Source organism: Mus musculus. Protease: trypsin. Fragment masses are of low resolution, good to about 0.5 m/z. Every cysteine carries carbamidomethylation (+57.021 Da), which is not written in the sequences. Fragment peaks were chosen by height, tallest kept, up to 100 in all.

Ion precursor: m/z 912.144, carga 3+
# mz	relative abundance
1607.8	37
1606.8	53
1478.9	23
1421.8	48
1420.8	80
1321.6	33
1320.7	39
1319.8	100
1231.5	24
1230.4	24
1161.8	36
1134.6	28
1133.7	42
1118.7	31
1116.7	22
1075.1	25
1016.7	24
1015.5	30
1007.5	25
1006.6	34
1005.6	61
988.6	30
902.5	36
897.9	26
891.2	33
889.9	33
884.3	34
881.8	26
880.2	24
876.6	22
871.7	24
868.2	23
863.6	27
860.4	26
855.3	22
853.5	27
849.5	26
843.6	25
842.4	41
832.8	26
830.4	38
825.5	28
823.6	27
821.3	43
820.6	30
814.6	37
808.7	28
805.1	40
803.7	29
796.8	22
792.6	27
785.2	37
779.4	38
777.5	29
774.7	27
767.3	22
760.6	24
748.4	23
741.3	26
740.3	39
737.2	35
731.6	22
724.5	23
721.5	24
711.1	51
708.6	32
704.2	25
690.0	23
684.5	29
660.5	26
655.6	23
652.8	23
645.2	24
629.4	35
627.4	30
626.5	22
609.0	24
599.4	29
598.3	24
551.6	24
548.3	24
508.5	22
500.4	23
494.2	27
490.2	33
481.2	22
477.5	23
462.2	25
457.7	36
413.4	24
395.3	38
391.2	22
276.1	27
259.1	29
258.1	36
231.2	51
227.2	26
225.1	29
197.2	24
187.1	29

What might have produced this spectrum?
FKHSSTDVLLSVTGEQYGRPISGQK (0.99)

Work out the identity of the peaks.
ion	m/z
y12	1319.8
y13	1420.8
y9	1005.6
y15	1606.8
y13 2+	711.1
y13 iso1	1421.8
y10	1133.7
y8	842.4
y12 iso1	1320.7
b3-H2O	395.3
y15 iso1	1607.8
b8	902.5
y22 2+	1161.8
b14 2+	737.2
y6	629.4
y9 iso1	1006.6
b13 2+	708.6
b9	1015.5
y9-NH3	988.6
y10 iso1	1134.6
y8-NH3	825.5
b2	276.1
b15-H2O 2+	792.6
y16 2+	860.4
y12 2+	660.5
y8 iso1	843.6
y23 2+	1230.4
b3	413.4
y14 2+	760.6
b9 iso1	1016.7
b4	500.4
b9 2+	508.5

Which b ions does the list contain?
b2, b3, b4, b8, b9, b13 and b14.